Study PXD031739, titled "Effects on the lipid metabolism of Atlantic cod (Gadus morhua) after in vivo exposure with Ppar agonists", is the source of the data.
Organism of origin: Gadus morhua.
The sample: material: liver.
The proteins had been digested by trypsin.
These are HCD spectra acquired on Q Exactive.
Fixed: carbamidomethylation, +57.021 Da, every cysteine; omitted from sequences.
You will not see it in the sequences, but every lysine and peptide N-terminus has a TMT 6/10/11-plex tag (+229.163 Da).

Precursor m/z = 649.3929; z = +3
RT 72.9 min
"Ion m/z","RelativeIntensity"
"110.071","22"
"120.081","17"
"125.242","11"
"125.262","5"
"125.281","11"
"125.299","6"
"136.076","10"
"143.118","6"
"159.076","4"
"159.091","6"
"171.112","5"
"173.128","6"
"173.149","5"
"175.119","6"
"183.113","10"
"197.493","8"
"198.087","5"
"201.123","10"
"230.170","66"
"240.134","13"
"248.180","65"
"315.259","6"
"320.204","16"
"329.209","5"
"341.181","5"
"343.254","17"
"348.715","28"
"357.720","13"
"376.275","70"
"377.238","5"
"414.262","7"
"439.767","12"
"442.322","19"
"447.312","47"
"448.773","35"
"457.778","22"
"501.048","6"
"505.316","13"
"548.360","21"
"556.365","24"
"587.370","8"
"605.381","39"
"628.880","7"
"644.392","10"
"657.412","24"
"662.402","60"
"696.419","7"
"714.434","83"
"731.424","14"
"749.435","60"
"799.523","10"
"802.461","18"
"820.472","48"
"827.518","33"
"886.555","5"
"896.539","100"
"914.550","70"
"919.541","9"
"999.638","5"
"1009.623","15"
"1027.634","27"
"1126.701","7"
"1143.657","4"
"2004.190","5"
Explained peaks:
  376.275 y1 +K
  447.312 y2 +A
  548.360 y3 +T
  605.381 y4 +G
  662.402 y5 +G
  749.435 y6 +S
  820.472 y7 +A
  919.541 y8 +V
  802.461 y15²⁺
  343.254 b1 +L
  442.322 b2 +V
  556.365 b3 +N
  657.412 b4 +T
  714.434 b5 +G
  827.518 b6 +L
  914.550 b7 +S
  1027.634 b8 +L
  1126.701 b9 +V
  587.370 y4-H2O
  644.392 y5-H2O
  731.424 y6-H2O
  696.419 b5-H2O
  896.539 b7-H2O
  1009.623 b8-H2O
  315.259 a1
  799.523 a6
  886.555 a7
  999.638 a8
  143.118 int. GL-CO
  159.076 int. TG
  171.112 int. GL
  173.128 int. LS-CO
  183.113 int. LS-H2O
  201.123 int. LS
  230.170 cleaved tag
Putative IDs:
1) LVNTGLSLVASGGTAK, 99%
Mods: only the fixed ones; Formula: C80[13C]8H154N20[15N]2O26; Calculated monoisotopic mass: 1945.1614 Da; Precursor error: -2.3 ppm; Explained intensity: 72%; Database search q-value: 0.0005; Source protein: Bifunctional purine biosynthesis protein ATIC (atic, A0A8C4YTV9); Protein positions: 50-65; Species: Gadus morhua